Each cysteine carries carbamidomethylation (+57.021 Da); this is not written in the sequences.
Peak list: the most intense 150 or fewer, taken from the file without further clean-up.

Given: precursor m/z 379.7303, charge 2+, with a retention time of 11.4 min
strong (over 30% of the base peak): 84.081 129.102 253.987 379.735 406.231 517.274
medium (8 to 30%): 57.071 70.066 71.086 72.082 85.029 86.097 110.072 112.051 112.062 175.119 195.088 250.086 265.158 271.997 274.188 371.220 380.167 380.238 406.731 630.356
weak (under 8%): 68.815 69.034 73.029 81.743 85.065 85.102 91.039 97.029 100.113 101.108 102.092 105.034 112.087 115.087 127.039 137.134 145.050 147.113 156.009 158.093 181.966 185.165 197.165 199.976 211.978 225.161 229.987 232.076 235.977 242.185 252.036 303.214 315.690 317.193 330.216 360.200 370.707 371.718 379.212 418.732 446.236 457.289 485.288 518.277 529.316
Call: KLAEAAR
Chance of being right: 99%
Modified residues: none
Molecular formula: C32H59N11O10
Theoretical neutral mass: 757.4446 Da
Error: +1.9 ppm
Species: Drosophila melanogaster
Observed mass: 757.446 Da
Interpreted peaks: imm(K-NH3) (84.081) | imm(L/I) (86.097) | a1 (101.108) | imm(R-NH3) (112.087) | y1-NH3 (158.093) | y1 (175.119) | b2-NH3 (225.161) | b2 (242.185) | y3 (317.193) | precursor-NH3 2+ (371.220) | precursor-NH3 2+ M+1 (371.718) | y4 (446.236) | y5 (517.274) | y5 M+1 (518.277) | y6 (630.356)

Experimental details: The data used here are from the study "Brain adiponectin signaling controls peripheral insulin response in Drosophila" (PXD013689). Sample from Drosophila melanogaster. For digestion, trypsin was used. Which instrument? Q Exactive.